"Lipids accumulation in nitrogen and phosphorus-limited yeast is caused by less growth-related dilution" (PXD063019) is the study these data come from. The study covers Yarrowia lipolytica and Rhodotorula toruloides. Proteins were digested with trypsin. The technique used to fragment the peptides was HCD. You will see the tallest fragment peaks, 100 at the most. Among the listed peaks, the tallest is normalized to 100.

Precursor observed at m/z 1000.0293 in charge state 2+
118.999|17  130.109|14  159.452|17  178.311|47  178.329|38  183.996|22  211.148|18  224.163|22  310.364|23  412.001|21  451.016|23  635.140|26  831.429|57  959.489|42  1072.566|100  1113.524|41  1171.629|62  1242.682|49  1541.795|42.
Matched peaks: 831.429 (y8), 959.489 (y9), 1072.566 (y10), 1171.629 (y11), 1242.682 (y12), 1541.795 (y17)
Peptide call: IAATTGGGGAAVLQGEAVQATR (90%)
Theoretical neutral mass: 1998.0494 Da
Precursor error: -2.7 ppm
Matched intensity: 52%
Protein's organism: Rhodotorula toruloides
Residues whose order the peaks leave open: I1-T5, G6-A10, G15-R22